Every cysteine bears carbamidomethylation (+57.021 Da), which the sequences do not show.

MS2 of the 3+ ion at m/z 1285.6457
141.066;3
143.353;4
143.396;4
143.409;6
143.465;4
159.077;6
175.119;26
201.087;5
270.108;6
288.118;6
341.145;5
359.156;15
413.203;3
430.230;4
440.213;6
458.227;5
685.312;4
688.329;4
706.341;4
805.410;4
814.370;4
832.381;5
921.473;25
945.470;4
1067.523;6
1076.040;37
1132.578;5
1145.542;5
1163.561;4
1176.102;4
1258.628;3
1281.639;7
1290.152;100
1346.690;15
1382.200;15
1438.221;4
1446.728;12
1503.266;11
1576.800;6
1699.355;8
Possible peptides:
* GTEAVGSTFLEAIPMSLPPDVEFNRPFLCILYDR (90%)
Mods: only the fixed ones; Matched intensity: 91%; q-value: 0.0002; Protein match: Alpha-1-antiproteinase (SERPINA1, P34955); Protein's organism: Bos taurus; Observed mass: 3853.915 Da
Peaks accounted for: y1 at 175.119, y14++ at 921.473, y17++ at 1076.040, y18++ at 1132.578, y19++ at 1176.102, y21++ at 1290.152, y22++ at 1346.690, y23++ at 1382.200, y24++ at 1446.728, y25++ at 1503.266, y26++ at 1576.800, y29++ at 1699.355, b2 at 159.077, b3 at 288.118, b4 at 359.156, b5 at 458.227, b12 at 1163.561, y17-NH3++ at 1067.523, y21-NH3++ at 1281.639, y24-NH3++ at 1438.221, b2-H2O at 141.066, b3-H2O at 270.108, b4-H2O at 341.145, b5-H2O at 440.213, b8-H2O at 685.312, b9-H2O at 832.381, b10-H2O at 945.470, b12-H2O at 1145.542, b13-H2O at 1258.628, a5 at 430.230, internal EA at 201.087

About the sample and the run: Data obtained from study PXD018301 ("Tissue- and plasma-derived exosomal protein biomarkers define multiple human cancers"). Species in the dataset: Homo sapiens and Mus musculus. Experimental condition: strain: 4T1 (breast cancer cell line); material: exosomes from cell culture supernatant; extract: sequential ultracentrifugation, tryptic digest. Protease for the digest: trypsin. Peptides were fragmented with HCD.